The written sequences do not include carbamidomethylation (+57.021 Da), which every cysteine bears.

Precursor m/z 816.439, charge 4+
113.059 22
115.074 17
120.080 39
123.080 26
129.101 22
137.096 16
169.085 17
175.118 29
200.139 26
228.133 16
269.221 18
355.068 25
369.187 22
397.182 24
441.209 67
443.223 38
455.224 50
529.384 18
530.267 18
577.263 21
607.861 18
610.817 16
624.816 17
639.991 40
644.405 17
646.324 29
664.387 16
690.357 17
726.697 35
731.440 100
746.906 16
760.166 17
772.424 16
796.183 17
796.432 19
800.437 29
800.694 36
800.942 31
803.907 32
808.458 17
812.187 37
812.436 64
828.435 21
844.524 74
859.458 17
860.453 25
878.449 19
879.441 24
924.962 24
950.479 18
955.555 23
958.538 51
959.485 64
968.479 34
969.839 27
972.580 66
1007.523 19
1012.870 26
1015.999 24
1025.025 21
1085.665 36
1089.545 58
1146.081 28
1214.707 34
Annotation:
175.118  y1
529.384  y4
644.405  y5
731.440  y6
844.524  y7
972.580  y8
1085.665  y9
1214.707  y10
607.861  y10 2+
772.424  y13 2+
958.538  y17 2+
808.458  y22 3+
969.839  y26 3+
228.133  b2
624.816  b11 2+
803.907  b15 2+
860.453  b16 2+
924.962  b17 2+
968.479  b18 2+
1025.025  b19 2+
1089.545  b20 2+
726.697  b20 3+
1146.081  b21 2+
955.555  y8-NH3
959.485  b18-H2O 2+
200.139  a2
800.437  precursor-CH4SO 4+
812.187  precursor-NH3 4+
800.694  precursor-CH4SO 4+ isotope
800.942  precursor-CH4SO 4+ 2nd isotope
812.436  precursor-NH3 4+ isotope
Best candidate: NLKEM[Oxidation]AHLGTHVTSAIESIELQISDLLKR
Probability correct: 98%
Modifications: oxidation on M5 | Theoretical neutral mass: 3261.7391 Da | Intensity explained: 58% | Cleavages seen: 17 of 28 | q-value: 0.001 | From protein: Transcription factor PDR1 (PDR1, P12383) | Protein positions: 178-206 | Species: Saccharomyces cerevisiae | Neutral mass: 3261.727 Da | Order not fixed by the main ion series: N1-L2, E4-H7, L8-H11, T13-A15, L26-K28

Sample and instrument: Sample origin: Saccharomyces cerevisiae. The sample: material: purified SWI/SNF complex bound to nucleosomes; treatment: BS3 crosslinking; dose: 115 uM BS3; time: 2 h crosslinking. Proteolysis was carried out with trypsin. Peptides were fragmented with HCD and the spectra were recorded on LTQ Orbitrap Elite.